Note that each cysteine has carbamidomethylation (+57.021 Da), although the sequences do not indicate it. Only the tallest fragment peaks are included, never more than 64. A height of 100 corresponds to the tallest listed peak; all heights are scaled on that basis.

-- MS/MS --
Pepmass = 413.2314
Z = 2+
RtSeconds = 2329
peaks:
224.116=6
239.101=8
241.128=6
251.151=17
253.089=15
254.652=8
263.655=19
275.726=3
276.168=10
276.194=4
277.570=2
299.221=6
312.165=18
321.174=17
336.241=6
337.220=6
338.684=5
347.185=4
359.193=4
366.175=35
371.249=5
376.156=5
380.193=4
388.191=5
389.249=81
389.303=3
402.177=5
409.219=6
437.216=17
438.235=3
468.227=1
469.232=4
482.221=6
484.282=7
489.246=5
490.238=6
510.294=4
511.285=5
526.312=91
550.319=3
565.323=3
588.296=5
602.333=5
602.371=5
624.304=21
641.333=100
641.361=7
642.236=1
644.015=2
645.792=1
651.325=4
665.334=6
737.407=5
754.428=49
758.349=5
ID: ALDHITR
Reliability: firm, 98%
Calculated monoisotopic mass: 824.4505 Da; Share of listed intensity explained: 67%; Backbone bonds with an ion: 5 of 6; Observed mass: 824.448 Da
Fragment assignments: 251.151 int. HI; 254.652 y4-H2O²⁺; 263.655 y4²⁺; 276.168 y2; 312.165 y5-H2O²⁺; 321.174 y5²⁺; 389.249 y3; 409.219 a4; 437.216 b4; 526.312 y4; 624.304 y5-NH3; 641.333 y5; 737.407 y6-NH3; 754.428 y6

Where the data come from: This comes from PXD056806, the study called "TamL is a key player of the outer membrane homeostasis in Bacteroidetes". This sample is of Flavobacterium johnsoniae origin. Recorded for this sample: medium: CYE medium. The proteins underwent trypsin digestion. Acquired on timsTOF Pro.